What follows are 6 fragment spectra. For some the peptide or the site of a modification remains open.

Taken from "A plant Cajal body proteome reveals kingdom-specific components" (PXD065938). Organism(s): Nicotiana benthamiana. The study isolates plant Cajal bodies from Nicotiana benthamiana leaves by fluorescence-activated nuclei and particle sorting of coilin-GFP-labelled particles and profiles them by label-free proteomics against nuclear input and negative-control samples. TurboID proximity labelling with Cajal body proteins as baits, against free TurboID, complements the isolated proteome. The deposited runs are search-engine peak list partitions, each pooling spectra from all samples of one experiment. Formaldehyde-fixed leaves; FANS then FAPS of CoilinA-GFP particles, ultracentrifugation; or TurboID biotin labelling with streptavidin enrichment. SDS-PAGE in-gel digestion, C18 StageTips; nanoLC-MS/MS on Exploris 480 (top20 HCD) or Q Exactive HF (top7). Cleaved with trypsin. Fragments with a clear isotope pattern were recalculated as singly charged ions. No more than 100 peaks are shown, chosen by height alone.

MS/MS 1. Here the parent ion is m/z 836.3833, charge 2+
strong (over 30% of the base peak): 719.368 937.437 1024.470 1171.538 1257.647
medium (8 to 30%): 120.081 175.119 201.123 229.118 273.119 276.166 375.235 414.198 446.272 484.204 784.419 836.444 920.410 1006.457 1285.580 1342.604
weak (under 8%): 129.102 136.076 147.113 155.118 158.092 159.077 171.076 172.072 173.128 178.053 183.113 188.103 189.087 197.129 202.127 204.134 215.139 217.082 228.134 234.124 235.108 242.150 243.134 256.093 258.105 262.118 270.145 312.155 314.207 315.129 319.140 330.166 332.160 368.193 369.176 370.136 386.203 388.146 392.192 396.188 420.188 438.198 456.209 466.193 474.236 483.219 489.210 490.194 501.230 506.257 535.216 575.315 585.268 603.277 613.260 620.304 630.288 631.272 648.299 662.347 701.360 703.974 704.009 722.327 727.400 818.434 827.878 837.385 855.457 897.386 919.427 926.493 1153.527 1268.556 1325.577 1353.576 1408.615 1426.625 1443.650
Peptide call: LDTGNFSW(+31.99)GSEAVTR
ID confidence: 0.90
Other contenders: nothing close
Monoisotopic mass: 1670.7536 Da
Identified fragments:
ion	m/z
y1+	175.119
y2+	276.166
y3+	375.235
y4+	446.272
y5+	575.315
y6+	662.347
y7+	719.368
y8+	937.437
y9+	1024.470
y10+	1171.538
y11+	1285.580
y12+	1342.604
y13+	1443.650
y13++	722.327
b2+	229.118
b3+	330.166
b5+	501.230
b6+	648.299
y1-NH3+	158.092
y7-H2O+	701.360
y8-H2O+	919.427
y8-NH3+	920.410
y9-H2O+	1006.457
y10-H2O+	1153.527
y11-NH3+	1268.556
y12-NH3+	1325.577
y13-NH3+	1426.625
b3-H2O+	312.155
b4-H2O+	369.176
b5-H2O+	483.219
b5-NH3+	484.204
b6-H2O+	630.288
b6-NH3+	631.272
a2+	201.123
a6+	620.304
precursor-NH3++	827.878
internal-TG	159.077
internal-GN	172.072
internal-DT-CO	189.087
internal-DT	217.082
internal-NF-CO	234.124
internal-FS	235.108
internal-NF	262.118
internal-TGN	273.119
internal-GNF	319.140
internal-DTGN	388.146
internal-TGNF	420.188
immonium F	120.081
a2+ isotope	202.127

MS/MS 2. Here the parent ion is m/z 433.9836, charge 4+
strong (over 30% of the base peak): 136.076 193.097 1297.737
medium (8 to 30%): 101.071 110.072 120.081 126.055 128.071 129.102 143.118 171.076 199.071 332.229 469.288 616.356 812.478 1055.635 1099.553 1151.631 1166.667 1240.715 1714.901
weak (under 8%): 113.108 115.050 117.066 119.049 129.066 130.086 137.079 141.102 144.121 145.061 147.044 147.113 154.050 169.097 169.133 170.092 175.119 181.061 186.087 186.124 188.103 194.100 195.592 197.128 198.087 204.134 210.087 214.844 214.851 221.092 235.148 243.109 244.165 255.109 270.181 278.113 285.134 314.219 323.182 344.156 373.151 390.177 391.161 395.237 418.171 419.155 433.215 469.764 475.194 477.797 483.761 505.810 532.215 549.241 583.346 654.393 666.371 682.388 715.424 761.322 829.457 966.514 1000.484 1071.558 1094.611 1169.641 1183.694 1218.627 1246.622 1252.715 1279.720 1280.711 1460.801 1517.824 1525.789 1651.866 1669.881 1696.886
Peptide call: QSGYGGQTKPIFHK(+57.02)K
ID confidence: 0.75
Other contenders: nothing close
Identified fragments:
ion	m/z
y1+	147.113
y2+	332.229
y3+	469.288
y3++	235.148
y4+	616.356
y7++	477.797
y8+	1055.635
y9+	1183.694
y9+++	395.237
y10+	1240.715
y11+	1297.737
y12+	1460.801
y13+	1517.824
y1-H2O+	129.102
y1-NH3+	130.086
y2-H2O+	314.219
y9-NH3+	1166.667
y9-H2O++	583.346
y11-H2O+	1279.720
b2-H2O+	198.087
b2-NH3+	199.071
b3-H2O+	255.109
b4-H2O+	418.171
b4-NH3+	419.155
b5-H2O+	475.194
b6-H2O+	532.215
b8-H2O+	761.322
b11-H2O+	1099.553
b12-H2O+	1246.622
a1+	101.071
a2+	188.103
internal-GG	115.050
internal-SG-CO	117.066
internal-SG	145.061
internal-GQ	186.087
internal-GY-CO	193.097
internal-GY	221.092
internal-GGQ	243.109
internal-GYG	278.113
internal-FH	285.134
internal-HK(+57.02)	323.182
internal-GGQT	344.156
immonium H	110.072
immonium F	120.081
immonium Y	136.076
immonium Y isotope	137.079
internal-GY-CO isotope	194.100

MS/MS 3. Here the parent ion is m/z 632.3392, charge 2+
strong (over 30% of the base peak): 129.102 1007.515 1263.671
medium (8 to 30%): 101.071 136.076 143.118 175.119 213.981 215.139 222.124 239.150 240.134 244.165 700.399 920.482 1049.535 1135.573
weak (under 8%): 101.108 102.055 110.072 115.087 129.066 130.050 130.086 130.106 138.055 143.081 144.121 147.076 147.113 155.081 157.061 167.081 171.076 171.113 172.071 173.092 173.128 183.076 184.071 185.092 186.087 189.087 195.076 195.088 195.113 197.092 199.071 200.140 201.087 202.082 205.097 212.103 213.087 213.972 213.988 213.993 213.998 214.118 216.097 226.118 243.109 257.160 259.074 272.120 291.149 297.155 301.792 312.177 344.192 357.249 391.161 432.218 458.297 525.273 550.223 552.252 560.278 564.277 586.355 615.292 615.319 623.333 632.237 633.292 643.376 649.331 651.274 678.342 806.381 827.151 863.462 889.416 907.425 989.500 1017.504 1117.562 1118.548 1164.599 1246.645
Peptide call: KQSGYGGQTKPI
ID confidence: 0.99
Other contenders: nothing close
Monoisotopic mass: 1262.6619 Da | Protein: 60S ribosomal protein L44-like (LOC104219623, A0A1U7VKU7) | Position in protein: 69-80
Identified fragments:
ion	m/z
y3+	357.249
y4+	458.297
y5+	586.355
y6+	643.376
y7+	700.399
y8+	863.462
y9+	920.482
y10+	1007.515
y11+	1135.573
b2+	257.160
b3+	344.192
b5+	564.277
b8+	806.381
b9+	907.425
y10-H2O+	989.500
y11-H2O+	1117.562
y11-NH3+	1118.548
b2-H2O+	239.150
b2-NH3+	240.134
b9-H2O+	889.416
b10-H2O+	1017.504
a1+	101.108
precursor-H2O++	623.333
precursor+	1263.671
internal-GGQ	243.109
immonium Q	101.071
immonium Y	136.076

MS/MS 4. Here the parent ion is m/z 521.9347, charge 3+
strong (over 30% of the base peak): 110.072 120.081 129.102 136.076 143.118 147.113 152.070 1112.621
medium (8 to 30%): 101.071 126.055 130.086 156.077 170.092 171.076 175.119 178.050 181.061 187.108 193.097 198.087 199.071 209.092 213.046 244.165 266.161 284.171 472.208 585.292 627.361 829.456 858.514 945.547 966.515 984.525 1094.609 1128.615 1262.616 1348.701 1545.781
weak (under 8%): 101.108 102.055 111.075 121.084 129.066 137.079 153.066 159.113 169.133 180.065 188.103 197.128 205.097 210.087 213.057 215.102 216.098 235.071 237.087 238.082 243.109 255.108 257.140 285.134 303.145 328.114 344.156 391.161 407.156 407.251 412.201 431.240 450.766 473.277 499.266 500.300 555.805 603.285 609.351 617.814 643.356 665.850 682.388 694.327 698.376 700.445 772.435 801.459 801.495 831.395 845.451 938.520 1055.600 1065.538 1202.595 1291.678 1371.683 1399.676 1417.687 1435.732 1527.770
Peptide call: QSGYGGQTKP(+15.99)IFHK
ID confidence: 0.60
Other contenders: nothing close
Identified fragments:
ion	m/z
y1+	147.113
y2+	284.171
y3+	431.240
y10+	1128.615
y11+	1291.678
y12+	1348.701
y13+	1435.732
b2+	216.098
b13+	1417.687
y1-H2O+	129.102
y1-NH3+	130.086
y2-H2O+	266.161
y10-H2O++	555.805
y12-H2O++	665.850
b2-H2O+	198.087
b2-NH3+	199.071
b3-H2O+	255.108
b12-H2O+	1262.616
b13-H2O+	1399.676
a1+	101.071
a2+	188.103
internal-GGQ	243.109
internal-GGQT	344.156
immonium K	101.108
immonium H	110.072
immonium F	120.081
immonium Y	136.076
immonium H isotope	111.075
immonium F isotope	121.084
immonium Y isotope	137.079

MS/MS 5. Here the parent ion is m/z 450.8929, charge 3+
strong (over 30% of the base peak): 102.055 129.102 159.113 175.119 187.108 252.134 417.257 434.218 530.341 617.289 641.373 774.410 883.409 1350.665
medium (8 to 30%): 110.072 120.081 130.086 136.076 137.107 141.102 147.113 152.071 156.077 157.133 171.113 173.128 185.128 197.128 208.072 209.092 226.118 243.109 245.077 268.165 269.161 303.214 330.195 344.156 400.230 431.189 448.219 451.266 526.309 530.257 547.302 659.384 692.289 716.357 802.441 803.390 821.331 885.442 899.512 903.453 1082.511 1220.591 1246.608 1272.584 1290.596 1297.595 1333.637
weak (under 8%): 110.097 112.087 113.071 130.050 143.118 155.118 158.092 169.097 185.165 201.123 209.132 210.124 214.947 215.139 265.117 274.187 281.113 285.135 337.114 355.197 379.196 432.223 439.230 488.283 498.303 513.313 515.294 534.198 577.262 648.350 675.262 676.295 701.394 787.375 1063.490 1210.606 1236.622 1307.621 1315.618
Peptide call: (+42.01)-NKYEDEINKR
ID confidence: 0.85
Other contenders: nothing close
Monoisotopic mass: 1349.6575 Da
Identified fragments:
ion	m/z
y1+	175.119
y2+	303.214
y3+	417.257
y3++	209.132
y4+	530.341
y5+	659.384
y5++	330.195
y6+	774.410
y7+	903.453
b3+	448.219
b4+	577.262
b5+	692.289
b6+	821.331
y1-NH3+	158.092
y3-NH3+	400.230
y4-NH3+	513.313
y5-H2O+	641.373
y6-NH3++	379.196
y7-H2O+	885.442
b3-NH3+	431.189
b5-NH3+	675.262
precursor+	1350.665
immonium E	102.055
immonium R-NH3	112.087
immonium Y	136.076

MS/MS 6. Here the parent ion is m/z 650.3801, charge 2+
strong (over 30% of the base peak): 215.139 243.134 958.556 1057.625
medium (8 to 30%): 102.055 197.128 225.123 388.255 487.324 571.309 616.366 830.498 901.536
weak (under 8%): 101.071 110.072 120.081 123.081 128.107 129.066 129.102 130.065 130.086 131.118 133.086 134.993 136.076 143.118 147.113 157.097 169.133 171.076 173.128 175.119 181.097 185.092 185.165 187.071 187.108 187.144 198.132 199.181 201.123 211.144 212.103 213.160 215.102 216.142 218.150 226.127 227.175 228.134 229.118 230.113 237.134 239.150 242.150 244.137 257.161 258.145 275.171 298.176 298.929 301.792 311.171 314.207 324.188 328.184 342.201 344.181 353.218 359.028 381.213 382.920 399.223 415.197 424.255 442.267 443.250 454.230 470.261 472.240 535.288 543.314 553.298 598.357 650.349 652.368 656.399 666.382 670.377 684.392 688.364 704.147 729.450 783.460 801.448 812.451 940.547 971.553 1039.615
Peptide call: (+42.01)-SIVGATLEVIQK
ID confidence: 0.75
Other contenders: nothing close
Identified fragments:
ion	m/z
y1+	147.113
y2+	275.171
y3+	388.255
y4+	487.324
y5+	616.366
y6+	729.450
y7+	830.498
y8+	901.536
y9+	958.556
y10+	1057.625
b2+	243.134
b3+	342.201
b4+	399.223
b5+	470.261
b6+	571.309
b7+	684.392
y1-H2O+	129.102
y1-NH3+	130.086
y2-H2O+	257.161
y2-NH3+	258.145
y5-H2O+	598.357
y8-H2O++	442.267
y9-H2O+	940.547
y10-H2O+	1039.615
b2-H2O+	225.123
b3-H2O+	324.188
b4-H2O+	381.213
b6-H2O+	553.298
b7-H2O+	666.382
a1+	102.055
a2+	215.139
a3+	314.207
a6+	543.314
a7+	656.399
internal-GA	129.066
internal-VG	157.097
internal-IV-CO	185.165
internal-EV-CO	201.123
internal-GAT-H2O	212.103
internal-IV	213.160
internal-VGA	228.134
internal-EV	229.118
internal-GAT	230.113
internal-IQ	242.150
internal-TLE	344.181
internal-TLEV	443.250
immonium Q	101.071
a2+ isotope	216.142
b2-H2O+ isotope	226.127
b2+ isotope	244.137